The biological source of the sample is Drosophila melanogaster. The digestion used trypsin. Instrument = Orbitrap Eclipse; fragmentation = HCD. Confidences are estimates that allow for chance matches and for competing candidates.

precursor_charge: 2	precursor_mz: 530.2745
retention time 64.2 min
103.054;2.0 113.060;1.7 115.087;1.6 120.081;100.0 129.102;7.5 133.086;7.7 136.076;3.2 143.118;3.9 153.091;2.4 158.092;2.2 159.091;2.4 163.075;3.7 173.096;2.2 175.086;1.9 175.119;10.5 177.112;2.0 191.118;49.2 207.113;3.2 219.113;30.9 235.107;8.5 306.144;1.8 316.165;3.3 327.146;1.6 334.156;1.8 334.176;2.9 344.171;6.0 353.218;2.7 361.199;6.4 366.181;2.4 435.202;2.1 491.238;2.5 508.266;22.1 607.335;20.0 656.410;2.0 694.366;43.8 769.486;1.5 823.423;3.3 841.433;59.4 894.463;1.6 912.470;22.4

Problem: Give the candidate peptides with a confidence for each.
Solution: FAFSVFWR - 99%

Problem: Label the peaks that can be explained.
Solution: 175.119 is y1 | 361.199 is y2 | 508.266 is y3 | 607.335 is y4 | 694.366 is y5 | 841.433 is y6 | 912.470 is y7 | 219.113 is b2 | 366.181 is b3 | 158.092 is y1-NH3 | 344.171 is y2-NH3 | 491.238 is y3-NH3 | 823.423 is y6-H2O | 894.463 is y7-H2O | 435.202 is b4-H2O | 191.118 is a2 | 207.113 is FS-CO internal | 235.107 is FS internal | 306.144 is AFS internal | 316.165 is FSV-H2O internal | 334.156 is FW internal | 334.176 is FSV internal | 120.081 is imm F | 159.091 is imm W